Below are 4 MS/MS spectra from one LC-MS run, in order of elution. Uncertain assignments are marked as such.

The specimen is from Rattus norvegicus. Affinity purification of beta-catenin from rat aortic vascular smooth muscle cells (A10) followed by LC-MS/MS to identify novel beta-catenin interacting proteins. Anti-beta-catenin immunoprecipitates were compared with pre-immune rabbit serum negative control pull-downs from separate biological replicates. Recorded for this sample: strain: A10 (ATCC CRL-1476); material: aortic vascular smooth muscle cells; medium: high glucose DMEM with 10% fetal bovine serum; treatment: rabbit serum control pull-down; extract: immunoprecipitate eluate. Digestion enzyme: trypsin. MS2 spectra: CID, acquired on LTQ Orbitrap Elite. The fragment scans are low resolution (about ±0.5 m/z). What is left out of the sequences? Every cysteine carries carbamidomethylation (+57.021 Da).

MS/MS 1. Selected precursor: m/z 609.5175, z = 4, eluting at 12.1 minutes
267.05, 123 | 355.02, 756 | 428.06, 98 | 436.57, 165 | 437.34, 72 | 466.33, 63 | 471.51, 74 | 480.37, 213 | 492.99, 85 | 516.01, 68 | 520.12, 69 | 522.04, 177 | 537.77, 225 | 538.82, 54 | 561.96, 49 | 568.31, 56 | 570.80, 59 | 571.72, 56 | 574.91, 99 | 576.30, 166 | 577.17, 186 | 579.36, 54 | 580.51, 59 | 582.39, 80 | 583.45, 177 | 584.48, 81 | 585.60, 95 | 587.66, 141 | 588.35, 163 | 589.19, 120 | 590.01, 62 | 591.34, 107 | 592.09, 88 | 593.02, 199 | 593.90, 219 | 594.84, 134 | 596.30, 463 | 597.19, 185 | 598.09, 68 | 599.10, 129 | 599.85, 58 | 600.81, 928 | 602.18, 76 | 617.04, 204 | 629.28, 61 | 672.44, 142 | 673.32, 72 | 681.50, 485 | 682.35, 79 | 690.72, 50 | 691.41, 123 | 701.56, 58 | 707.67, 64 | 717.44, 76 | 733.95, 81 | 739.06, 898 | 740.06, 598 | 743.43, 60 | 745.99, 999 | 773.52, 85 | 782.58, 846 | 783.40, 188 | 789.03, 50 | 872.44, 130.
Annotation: 576.30 [y5], 691.41 [y6], 588.35 [y10(2+)], 617.04 [y11(2+)], 681.50 [y12(2+)], 739.06 [y13(2+)], 492.99 [y13(3+)], 782.58 [y14(2+)], 745.99 [y20(3+)], 629.28 [b6], 872.44 [b8], 480.37 [b9(2+)], 537.77 [b10(2+)], 602.18 [b11(2+)]
Suggested sequence: AENKGENESDEGDKIQDGENEK
Match confidence: very strong, 99%
Elemental formula: C95H151N29O46 | Precursor mass error: +1.7 ppm | Explained intensity: 39% | Cleavages seen: 9 of 21 | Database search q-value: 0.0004 | Stretches of unproven order: A1-E2, N3-E6, N7-E8, D13-Q16, G18-K22

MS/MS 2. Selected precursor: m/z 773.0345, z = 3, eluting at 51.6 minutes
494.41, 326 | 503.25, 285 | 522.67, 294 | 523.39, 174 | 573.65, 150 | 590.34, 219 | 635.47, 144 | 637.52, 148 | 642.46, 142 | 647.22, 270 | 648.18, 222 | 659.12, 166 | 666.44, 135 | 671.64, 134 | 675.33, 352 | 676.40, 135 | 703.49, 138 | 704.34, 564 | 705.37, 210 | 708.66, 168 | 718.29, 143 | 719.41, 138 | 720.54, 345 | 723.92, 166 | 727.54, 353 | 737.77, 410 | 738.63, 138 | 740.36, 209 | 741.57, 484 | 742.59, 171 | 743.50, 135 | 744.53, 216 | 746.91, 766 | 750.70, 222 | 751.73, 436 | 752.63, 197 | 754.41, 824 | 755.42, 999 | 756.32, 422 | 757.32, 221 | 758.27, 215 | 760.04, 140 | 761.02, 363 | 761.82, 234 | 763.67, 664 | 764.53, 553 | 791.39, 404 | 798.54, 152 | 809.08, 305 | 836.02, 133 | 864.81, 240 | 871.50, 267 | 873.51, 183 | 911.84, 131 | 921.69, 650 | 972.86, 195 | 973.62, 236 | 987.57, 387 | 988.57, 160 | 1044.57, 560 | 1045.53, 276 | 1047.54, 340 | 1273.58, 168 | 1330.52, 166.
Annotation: 590.34 [y6], 647.22 [y7], 704.34 [y8], 791.39 [y9], 987.57 [y11], 494.41 [y11(2+)], 1044.57 [y12], 522.67 [y12(2+)], 809.08 [y18(2+)], 921.69 [y20(2+)], 1273.58 [b13], 637.52 [b13(2+)], 1330.52 [b14], 836.02 [b18(2+)], 798.54 [b17-18(2+)], 705.37 [y8 M+1], 988.57 [y11 M+1], 1045.53 [y12 M+1]
Suggested sequence: TGSETPQAPM[Oxidation]SAVGPVSGGPGGFGR
Match confidence: strong, 90%
Elemental formula: C97H153N29O35S | Precursor mass error: +0.5 ppm | Explained intensity: 29% | Cleavages seen: 8 of 24 | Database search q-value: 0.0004 | From protein: Paraspeckle component 1 (Pspc1, Q4KLH4) | Stretches of unproven order: T1-T5, P6-Q7, A8-V13, P15-V16, P20-R25

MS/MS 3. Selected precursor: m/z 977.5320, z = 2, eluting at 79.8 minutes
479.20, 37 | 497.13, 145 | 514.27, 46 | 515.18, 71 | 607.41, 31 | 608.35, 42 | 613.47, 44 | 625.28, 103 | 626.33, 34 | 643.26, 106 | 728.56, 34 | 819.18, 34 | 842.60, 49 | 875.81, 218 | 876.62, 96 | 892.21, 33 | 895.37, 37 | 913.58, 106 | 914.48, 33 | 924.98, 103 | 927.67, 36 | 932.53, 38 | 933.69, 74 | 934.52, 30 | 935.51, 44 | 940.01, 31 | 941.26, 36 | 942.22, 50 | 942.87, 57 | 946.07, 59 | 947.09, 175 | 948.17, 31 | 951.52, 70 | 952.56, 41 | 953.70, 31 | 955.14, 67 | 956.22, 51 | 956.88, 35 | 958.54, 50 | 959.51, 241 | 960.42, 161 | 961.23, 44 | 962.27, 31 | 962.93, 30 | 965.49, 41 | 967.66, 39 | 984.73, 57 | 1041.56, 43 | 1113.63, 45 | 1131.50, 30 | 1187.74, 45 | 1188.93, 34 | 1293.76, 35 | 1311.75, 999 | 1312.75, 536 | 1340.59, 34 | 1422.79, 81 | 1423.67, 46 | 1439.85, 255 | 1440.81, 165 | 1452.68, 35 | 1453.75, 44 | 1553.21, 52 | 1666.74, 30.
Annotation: 514.27 [y4], 613.47 [y5], 728.56 [y6], 842.60 [y7], 913.58 [y8], 984.73 [y9], 1113.63 [y10], 1311.75 [y12], 1439.85 [y13], 942.22 [y17(2+)], 515.18 [b5], 643.26 [b6], 1041.56 [b10], 1666.74 [b16], 967.66 [y9-17], 1293.76 [y12-18], 497.13 [b5-18], 625.28 [b6-18], 1422.79 [b14-18 or y13-17], 914.48 [y8 M+1], 1312.75 [y12 M+1]
Suggested sequence: ATQTLQPTEAANDVLILR
Match confidence: very strong, 99%
Elemental formula: C84H144N24O29 | Precursor mass error: -1.9 ppm | Explained intensity: 52% | Cleavages seen: 11 of 17 | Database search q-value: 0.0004 | From protein: Mitotic deacetylase associated SANT domain protein (Mideas, D4ACA6) | Stretches of unproven order: T2-L5, P7-T8, L17-R18

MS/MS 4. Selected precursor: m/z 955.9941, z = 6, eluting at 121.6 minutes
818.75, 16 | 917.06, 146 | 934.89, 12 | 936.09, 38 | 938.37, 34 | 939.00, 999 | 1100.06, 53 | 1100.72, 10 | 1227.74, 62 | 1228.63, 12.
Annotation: -
Suggested sequence: no confident match